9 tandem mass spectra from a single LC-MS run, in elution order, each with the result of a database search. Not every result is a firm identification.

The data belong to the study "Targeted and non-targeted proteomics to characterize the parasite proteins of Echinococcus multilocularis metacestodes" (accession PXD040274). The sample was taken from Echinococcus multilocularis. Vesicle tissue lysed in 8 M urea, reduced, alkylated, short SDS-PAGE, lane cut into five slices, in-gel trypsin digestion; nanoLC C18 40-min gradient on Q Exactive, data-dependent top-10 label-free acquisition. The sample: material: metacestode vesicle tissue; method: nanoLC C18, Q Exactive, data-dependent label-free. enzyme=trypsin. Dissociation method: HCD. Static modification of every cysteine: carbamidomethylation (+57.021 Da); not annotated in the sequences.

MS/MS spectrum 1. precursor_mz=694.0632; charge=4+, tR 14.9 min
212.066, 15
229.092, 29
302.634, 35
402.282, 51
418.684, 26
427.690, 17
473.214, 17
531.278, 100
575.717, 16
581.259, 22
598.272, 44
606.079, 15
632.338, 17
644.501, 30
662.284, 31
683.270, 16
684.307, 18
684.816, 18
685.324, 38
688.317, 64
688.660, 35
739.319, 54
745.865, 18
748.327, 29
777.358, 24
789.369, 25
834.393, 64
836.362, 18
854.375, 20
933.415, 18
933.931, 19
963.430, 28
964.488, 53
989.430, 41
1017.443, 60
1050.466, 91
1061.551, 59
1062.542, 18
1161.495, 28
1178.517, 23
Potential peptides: no peptide assigned
Neutral mass: 2772.224 Da

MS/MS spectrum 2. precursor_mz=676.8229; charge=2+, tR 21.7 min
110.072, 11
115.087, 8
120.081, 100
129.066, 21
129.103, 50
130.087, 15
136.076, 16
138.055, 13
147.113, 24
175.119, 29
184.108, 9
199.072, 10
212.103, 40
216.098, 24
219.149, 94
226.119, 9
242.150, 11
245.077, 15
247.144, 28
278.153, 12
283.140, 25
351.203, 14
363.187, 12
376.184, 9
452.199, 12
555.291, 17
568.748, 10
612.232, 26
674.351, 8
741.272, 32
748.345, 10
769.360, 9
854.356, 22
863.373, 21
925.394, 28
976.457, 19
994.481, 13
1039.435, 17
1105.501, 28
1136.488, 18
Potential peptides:
1. FVELDEQQSEK at M+1 (0.99)
Calculated monoisotopic mass: 1350.6303 Da
Neutral mass: 1351.631 Da (M+1 peak)
Identified fragments:
  120.081 imm F
  219.149 a2
  129.103 y1-H2O
  247.144 b2
  1105.501 y9
  147.113 y1
  216.098 internal-QS
  863.373 y7
  976.457 y8
  245.077 internal-DE
  130.087 y1-NH3
  363.187 y3
  748.345 y6
  376.184 b3

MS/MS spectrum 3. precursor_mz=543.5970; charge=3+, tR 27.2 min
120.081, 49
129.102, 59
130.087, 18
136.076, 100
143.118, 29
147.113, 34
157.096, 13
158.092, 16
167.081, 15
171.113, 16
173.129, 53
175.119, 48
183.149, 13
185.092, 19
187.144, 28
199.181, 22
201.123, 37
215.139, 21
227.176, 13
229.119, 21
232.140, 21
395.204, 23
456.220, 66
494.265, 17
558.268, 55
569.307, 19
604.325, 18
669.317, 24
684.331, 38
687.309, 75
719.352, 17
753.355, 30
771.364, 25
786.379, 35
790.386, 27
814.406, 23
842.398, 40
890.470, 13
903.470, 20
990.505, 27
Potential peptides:
1. RSPDIDSAVEYYGR at M+1 (0.99)
Calculated monoisotopic mass: 1626.7638 Da
Neutral mass: 1627.769 Da (M+1 peak)
Identified fragments:
  136.076 imm Y
  687.309 y5
  456.220 b4
  558.268 y4
  175.119 y1
  842.398 b8
  684.331 b6
  201.123 internal-DI-CO
  786.379 y6
  753.355 b7-H2O
  143.118 internal-AV-CO
  771.364 b7
  395.204 y3
  814.406 a8
  232.140 y2
  229.119 internal-DI
  185.092 internal-SP
  569.307 b5
  171.113 internal-AV
  158.092 y1-NH3
  167.081 internal-SP-H2O
  157.096 internal-SP-CO

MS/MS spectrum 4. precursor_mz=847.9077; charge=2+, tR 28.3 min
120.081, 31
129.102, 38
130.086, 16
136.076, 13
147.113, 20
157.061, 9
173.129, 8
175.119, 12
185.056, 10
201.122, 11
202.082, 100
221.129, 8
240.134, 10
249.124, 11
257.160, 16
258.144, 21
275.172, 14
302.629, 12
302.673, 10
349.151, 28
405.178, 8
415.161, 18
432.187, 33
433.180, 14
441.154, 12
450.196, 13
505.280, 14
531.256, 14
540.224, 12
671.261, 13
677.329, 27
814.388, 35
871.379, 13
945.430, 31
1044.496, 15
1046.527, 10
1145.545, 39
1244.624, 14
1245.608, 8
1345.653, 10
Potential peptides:
1. SNFTVTVMHGDMVQK at M+1 (0.99)
Calculated monoisotopic mass: 1692.7964 Da
Neutral mass: 1693.801 Da (M+1 peak)
Identified fragments:
  202.082 b2
  1145.545 y10
  129.102 y1-H2O
  814.388 y7
  432.187 b4-H2O
  120.081 imm F
  945.430 y8
  349.151 b3
  677.329 y6
  258.144 y2-NH3
  147.113 y1
  257.160 y2-H2O
  130.086 y1-NH3
  1044.496 y9
  505.280 y4
  531.256 b5-H2O
  275.172 y2
  1244.624 y11
  450.196 b4
  441.154 internal-MHGD
  249.124 internal-FT
  201.122 internal-TV
  185.056 b2-NH3
  1345.653 y12
  221.129 internal-FT-CO
  173.129 internal-TV-CO

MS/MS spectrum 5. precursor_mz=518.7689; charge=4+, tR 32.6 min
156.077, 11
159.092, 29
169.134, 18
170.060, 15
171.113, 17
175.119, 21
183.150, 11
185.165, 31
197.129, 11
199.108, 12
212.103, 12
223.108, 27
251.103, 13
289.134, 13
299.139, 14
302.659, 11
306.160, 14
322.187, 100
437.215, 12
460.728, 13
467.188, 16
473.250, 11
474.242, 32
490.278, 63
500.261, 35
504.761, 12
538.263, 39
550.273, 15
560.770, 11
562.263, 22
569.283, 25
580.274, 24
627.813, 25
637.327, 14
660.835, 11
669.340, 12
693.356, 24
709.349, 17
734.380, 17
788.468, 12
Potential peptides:
1. WFGGRPVHAELSPVTDFR at M+1 (0.99)
Calculated monoisotopic mass: 2070.0435 Da
Neutral mass: 2071.046 Da (M+1 peak)
Identified fragments:
  322.187 y2
  538.263 y4
  159.092 imm W
  627.813 y11-NH3++
  569.283 b10++
  175.119 y1
  169.134 internal-PV-CO
  709.349 b13-NH3++
  734.380 y6
  637.327 y5
  306.160 a2
  460.728 b8-NH3++
  504.761 b9++
  437.215 y3
  669.340 b12++
  660.835 b12-NH3++
  197.129 internal-PV
  560.770 b10-NH3++

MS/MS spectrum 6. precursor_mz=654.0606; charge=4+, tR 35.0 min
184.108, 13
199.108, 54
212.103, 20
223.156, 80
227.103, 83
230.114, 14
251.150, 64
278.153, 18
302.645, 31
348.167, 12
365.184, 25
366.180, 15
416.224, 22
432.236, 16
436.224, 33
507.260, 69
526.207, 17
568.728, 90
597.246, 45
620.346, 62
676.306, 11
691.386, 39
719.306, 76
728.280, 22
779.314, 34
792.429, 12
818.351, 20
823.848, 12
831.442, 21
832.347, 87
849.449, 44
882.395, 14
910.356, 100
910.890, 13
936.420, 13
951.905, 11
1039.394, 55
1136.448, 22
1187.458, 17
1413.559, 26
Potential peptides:
1. HIDCAMFYRNEPEVGTAIAASMK at M+2 (0.99)
Calculated monoisotopic mass: 2610.2029 Da
Neutral mass: 2612.213 Da (M+2 peak)
Identified fragments:
  832.347 b13++
  227.103 internal-EP
  223.156 a2
  719.306 b11++
  507.260 y5
  251.150 b2
  620.346 y6
  199.108 internal-EP-CO
  597.246 b5
  849.449 y9
  691.386 y7
  436.224 y4
  365.184 y3
  416.224 y9-H2O++
  728.280 b6
  831.442 y9-H2O
  212.103 internal-GTA-H2O
  278.153 y2
  526.207 b4
  366.180 b3
  230.114 internal-GTA
  348.167 b3-H2O
  792.429 y8
  823.848 b13-NH3++
  951.905 b16-H2O++

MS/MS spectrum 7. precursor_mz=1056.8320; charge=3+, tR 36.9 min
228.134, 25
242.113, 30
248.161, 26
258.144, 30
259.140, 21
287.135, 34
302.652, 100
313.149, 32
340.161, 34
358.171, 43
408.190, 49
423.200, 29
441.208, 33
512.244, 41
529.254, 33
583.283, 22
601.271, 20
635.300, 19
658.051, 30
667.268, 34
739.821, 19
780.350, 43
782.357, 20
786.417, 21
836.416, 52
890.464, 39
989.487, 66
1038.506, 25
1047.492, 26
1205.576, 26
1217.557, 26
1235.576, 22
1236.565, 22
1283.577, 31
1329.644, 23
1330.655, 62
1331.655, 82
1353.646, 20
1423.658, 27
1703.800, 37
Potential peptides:
1. TGGAATAAPVETEEDTNKAFTDGPSLDELMK at M+2 (0.60)
Neutral mass: 3167.474 Da (M+2 peak)
Identified fragments:
  989.487 y9
  358.171 b5
  512.244 b7-H2O
  287.135 b4
  340.161 b5-H2O
  441.208 b6-H2O
  1283.577 y23++
  242.113 internal-GPS
  1423.658 y13
  1205.576 y11
  583.283 b8-H2O
  635.300 y5

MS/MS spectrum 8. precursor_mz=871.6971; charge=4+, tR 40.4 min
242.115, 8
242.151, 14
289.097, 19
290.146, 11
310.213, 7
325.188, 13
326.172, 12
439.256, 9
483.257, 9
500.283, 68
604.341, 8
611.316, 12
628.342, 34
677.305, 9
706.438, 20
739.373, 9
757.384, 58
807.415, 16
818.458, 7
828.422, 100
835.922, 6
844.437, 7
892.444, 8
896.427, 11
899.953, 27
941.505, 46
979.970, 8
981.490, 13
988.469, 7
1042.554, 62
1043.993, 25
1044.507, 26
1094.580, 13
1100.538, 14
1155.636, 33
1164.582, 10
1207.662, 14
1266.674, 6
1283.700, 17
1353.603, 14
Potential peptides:
1. LLESSDKHALLSFGDGQCQLQLTLAEQPIDR at M+1 (0.99)
Calculated monoisotopic mass: 3481.7511 Da
Neutral mass: 3482.759 Da (M+1 peak)
Identified fragments:
  828.422 y7
  500.283 y4
  1042.554 y9
  757.384 y6
  941.505 y8
  628.342 y5
  1155.636 y10
  899.953 b17++
  1043.993 b19++
  289.097 internal-QC
  1283.700 y11
  807.415 b15++
  1207.662 b11
  242.151 internal-QL
  1100.538 b20++
  1094.580 b10
  326.172 internal-PID
  611.316 y5-NH3
  290.146 y2
  739.373 y6-H2O
  483.257 y4-NH3
  979.970 b18++
  604.341 b11++
  892.444 b8-H2O
  835.922 b16++
  1266.674 y11-NH3

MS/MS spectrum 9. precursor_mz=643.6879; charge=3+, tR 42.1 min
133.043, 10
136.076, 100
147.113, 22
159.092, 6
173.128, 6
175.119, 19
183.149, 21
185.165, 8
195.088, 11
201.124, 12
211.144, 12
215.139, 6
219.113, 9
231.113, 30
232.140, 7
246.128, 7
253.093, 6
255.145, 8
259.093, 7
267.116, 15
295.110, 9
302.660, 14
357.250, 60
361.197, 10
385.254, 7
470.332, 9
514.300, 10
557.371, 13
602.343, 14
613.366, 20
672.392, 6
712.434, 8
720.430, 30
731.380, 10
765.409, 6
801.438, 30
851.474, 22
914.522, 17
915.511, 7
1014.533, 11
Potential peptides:
1. KITSLEEIYMYSLPIK at M+1 (0.99)
Calculated monoisotopic mass: 1927.0376 Da
Neutral mass: 1928.042 Da (M+1 peak)
Identified fragments:
  136.076 imm Y
  357.250 y3
  720.430 y6
  801.438 b7
  851.474 y7
  147.113 y1
  183.149 internal-LP-CO
  914.522 b8
  267.116 internal-YM-CO
  557.371 y5
  211.144 internal-LP
  201.124 internal-SL
  1014.533 y8
  295.110 internal-YM
  470.332 y4
  259.093 internal-EE
  672.392 b6
  215.139 internal-IT
  173.128 internal-SL-CO